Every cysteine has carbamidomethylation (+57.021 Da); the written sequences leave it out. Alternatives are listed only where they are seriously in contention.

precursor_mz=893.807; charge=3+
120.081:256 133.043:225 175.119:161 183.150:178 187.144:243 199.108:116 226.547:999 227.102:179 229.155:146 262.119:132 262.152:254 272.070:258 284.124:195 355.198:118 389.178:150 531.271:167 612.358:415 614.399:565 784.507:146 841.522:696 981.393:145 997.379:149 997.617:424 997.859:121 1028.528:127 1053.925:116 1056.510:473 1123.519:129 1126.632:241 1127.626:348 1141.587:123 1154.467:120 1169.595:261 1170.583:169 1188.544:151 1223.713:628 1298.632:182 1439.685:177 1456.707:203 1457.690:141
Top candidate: TLGQSHFDGLIEGTPEGVGGIPITRK (90%)
Theoretical neutral mass: 2678.4028 Da | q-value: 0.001 | From protein: Cobalamin binding protein (Ferpe_1994, H9UEU9) | Location: 108-133 | Protein's organism: Fervidobacterium pennivorans | Measured neutral mass: 2678.399 Da
Peak identities:
120.081  immonium F
187.144  a2
199.108  int. TP
227.102  int. PE
284.124  int. PEG
612.358  y12(2+)
614.399  y5
784.507  y7
841.522  y8
997.617  y10
1056.510  b10
1169.595  b11
1223.713  y12
1298.632  b12
1439.685  b14-NH3
1456.707  b14

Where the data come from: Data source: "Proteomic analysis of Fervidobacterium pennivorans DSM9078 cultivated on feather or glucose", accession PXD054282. The analysed material came from Fervidobacterium pennivorans DSM 9078. Sample conditions: strain: DSM 9078; genome: CP003260. Enzymatic digestion was performed using trypsin. Instrument for these spectra: Orbitrap Exploris 480.